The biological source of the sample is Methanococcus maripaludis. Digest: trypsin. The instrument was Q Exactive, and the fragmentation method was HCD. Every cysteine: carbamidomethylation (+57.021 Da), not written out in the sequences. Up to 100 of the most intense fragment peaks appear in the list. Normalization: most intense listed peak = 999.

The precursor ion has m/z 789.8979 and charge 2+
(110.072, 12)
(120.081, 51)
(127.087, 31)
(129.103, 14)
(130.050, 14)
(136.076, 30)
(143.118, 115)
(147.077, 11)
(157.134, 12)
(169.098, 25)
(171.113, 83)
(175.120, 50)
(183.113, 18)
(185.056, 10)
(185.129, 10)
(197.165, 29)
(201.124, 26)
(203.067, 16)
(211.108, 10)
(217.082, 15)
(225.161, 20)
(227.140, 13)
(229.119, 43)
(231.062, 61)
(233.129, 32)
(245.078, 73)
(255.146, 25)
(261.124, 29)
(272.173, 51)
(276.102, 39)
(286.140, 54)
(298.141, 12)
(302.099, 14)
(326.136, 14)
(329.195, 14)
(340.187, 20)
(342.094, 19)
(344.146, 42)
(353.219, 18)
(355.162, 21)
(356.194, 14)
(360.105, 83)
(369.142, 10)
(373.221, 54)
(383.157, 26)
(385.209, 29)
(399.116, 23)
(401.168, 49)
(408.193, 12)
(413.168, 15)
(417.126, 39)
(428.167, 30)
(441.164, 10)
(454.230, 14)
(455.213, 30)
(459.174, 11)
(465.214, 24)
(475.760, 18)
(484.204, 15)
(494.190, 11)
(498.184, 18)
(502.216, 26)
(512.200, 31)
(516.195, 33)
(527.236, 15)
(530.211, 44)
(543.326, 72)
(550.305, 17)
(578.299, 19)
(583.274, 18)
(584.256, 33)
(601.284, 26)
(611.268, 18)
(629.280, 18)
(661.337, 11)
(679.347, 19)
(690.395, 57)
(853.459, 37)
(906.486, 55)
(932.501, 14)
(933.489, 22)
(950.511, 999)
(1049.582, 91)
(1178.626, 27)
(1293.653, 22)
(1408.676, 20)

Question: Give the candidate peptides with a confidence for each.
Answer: GLDDEVPYFGITPR
P(correct): 99%
Not ruled out: nothing close

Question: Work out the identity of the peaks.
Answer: 120.08 is F immonium, 136.08 is Y immonium, 143.12 is a2, 171.11 is b2, 175.12 is y1, 201.12 is internal-LD-CO, 203.07 is internal-DD-CO, 217.08 is internal-DE-CO, 229.12 is internal-LD, 231.06 is internal-DD, 233.13 is internal-PY-CO, 245.08 is internal-DE, 255.15 is y2-NH3, 261.12 is internal-PY, 272.17 is y2, 286.14 is b3, 342.09 is internal-DDE-H2O, 344.15 is internal-LDD, 356.19 is y3-NH3, 360.11 is internal-DDE, 373.22 is y3, 383.16 is b4-H2O, 401.17 is b4, 408.19 is internal-PYF, 459.17 is internal-DDEV, 465.21 is internal-PYFG, 475.76 is y8(2+), 502.22 is a5, 512.20 is b5-H2O, 530.21 is b5, 543.33 is y5, 578.30 is internal-PYFGI, 601.28 is a6, 611.27 is b6-H2O, 629.28 is b6, 679.35 is internal-PYFGIT, 690.40 is y6, 853.46 is y7, 932.50 is y8-H2O, 933.49 is y8-NH3, 950.51 is y8, 1049.58 is y9, 1178.63 is y10, 1293.65 is y11, 1408.68 is y12

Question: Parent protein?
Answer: Formylmethanofuran dehydrogenase subunit A (HNP85_000958, A0A8T4CRB0), residues 196 to 209 (other genes whose proteins hold it: 9).

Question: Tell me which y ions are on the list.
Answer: y1, y2, y3, y5, y6, y7, y8, y9, y10, y11 and y12.